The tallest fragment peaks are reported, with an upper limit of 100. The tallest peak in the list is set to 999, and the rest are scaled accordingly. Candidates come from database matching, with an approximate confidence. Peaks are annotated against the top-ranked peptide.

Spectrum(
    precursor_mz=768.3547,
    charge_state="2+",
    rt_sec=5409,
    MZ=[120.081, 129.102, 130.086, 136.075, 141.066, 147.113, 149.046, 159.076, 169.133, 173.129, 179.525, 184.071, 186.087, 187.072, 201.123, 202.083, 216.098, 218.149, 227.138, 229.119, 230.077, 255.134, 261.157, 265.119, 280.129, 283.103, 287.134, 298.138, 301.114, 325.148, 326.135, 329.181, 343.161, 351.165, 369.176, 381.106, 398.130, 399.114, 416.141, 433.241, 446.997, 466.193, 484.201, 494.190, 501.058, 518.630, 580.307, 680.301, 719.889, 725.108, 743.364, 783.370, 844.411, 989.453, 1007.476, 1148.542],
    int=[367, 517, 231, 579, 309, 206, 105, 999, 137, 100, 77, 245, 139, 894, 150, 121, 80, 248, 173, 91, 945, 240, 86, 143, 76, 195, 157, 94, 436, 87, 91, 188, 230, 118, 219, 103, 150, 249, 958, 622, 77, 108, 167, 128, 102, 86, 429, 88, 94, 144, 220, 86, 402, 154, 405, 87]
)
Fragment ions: 147.113 [y1]; 218.149 [y2]; 433.241 [y4]; 580.307 [y5]; 743.364 [y6]; 844.411 [y7]; 1007.476 [y8]; 187.072 [b2]; 301.114 [b3]; 416.141 [b4]; 129.102 [y1-H2O]; 130.086 [y1-NH3]; 201.123 [y2-NH3]; 329.181 [y3-NH3]; 283.103 [b3-H2O]; 398.130 [b4-H2O]; 399.114 [b4-NH3]; 159.076 [a2]; 186.087 [int. AN]; 202.083 [int. ND-CO]; 216.098 [int. SQ]; 229.119 [int. DI]; 230.077 [int. ND]; 265.119 [int. YT]; 287.134 [int. SQA]; 343.161 [int. NDI]; 120.081 [Imm-F]; 136.075 [Imm-Y]
Best candidate: DANDIYTYFSQAK 0.99
PTMs: none; Elemental formula: C69H98N16O24; Calculated mass: 1534.6940 Da; Matched intensity: 74%; Bond coverage: 10 of 12; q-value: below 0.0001; Observed mass: 1534.695 Da; Order taken from the database: D1-A2, S10-Q11

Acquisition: Taxonomy: Priestia megaterium NBRC 15308 = ATCC 14581. Proteomic analysis of Priestia megaterium cells on a Q Exactive mass spectrometer. Recorded for this sample: strain: NBRC 15308 (ATCC 14581). The proteins were cleaved with trypsin. The measurements were made on Q Exactive.